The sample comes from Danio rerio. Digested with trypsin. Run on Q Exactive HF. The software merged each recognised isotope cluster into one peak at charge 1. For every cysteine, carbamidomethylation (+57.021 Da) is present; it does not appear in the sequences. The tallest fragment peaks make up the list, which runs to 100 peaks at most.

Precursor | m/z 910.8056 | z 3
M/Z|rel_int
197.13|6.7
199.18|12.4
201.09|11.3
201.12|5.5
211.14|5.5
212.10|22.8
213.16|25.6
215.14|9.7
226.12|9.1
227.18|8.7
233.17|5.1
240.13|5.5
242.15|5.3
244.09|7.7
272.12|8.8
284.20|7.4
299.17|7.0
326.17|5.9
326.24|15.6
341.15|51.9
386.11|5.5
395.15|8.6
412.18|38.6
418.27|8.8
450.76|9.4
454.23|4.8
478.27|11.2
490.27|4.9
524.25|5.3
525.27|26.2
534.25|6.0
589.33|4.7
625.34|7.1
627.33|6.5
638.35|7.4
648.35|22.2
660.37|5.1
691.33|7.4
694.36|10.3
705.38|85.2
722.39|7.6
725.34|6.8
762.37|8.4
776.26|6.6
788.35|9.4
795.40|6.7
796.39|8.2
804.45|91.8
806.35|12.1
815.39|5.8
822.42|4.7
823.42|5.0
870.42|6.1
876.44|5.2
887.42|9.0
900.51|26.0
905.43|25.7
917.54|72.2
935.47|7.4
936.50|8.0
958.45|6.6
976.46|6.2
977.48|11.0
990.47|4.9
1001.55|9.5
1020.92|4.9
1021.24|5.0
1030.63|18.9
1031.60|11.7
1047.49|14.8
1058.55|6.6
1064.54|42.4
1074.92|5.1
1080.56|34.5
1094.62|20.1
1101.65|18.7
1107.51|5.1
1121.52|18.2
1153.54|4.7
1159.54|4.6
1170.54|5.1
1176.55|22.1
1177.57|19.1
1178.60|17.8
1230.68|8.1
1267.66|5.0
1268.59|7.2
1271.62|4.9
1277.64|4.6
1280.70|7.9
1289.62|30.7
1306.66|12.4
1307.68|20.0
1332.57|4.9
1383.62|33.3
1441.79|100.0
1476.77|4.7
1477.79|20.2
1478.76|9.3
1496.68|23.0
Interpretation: LAVCTCTVAAELPNEALIVGTEGTIK
Confidence in the match: 0.99
Modified residues: only the fixed ones
Chemical formula: C117H200N30O40S2
Mass error: -1.1 ppm
Matched intensity: 60%
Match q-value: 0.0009
Protein match: Trans-1,2-dihydrobenzene-1,2-diol dehydrogenase (dhdh, Q642M9)
Location: 223-248
Taxon: Danio rerio
Stretches of unproven order: L1-V3, C4-T7, P13-N14, T21-E22, G23-K26
Assignments:
- y4, 418.27
- y6, 648.35
- y7, 705.38
- y8, 804.45
- y9, 917.54
- y10, 1030.63
- y11, 1101.65
- y12, 1230.68
- y14, 1441.79
- b3, 284.20
- b7, 806.35
- b8, 905.43
- b9, 976.46
- b10, 1047.49
- b11, 1176.55
- b12, 1289.62
- y4-NH3 2+, 201.12
- y9-NH3, 900.51
- y9-NH3 2+, 450.76
- b7-H2O, 788.35
- b8-H2O, 887.42
- b9-H2O, 958.45
- b12-H2O, 1271.62
- int(TI-H2O), 197.13
- int(LI-CO), 199.18
- int(AE), 201.09
- int(LP), 211.14
- int(PN), 212.10
- int(IV), 213.16
- int(TI), 215.14
- int(LI), 227.18
- int(VAA), 242.15
- int(NE), 244.09
- int(AAE), 272.12
- int(LIV), 326.24
- int(PNE), 341.15
- int(PNEA), 412.18
- int(ELPN), 454.23
- int(PNEAL), 525.27
- int(PNEALI), 638.35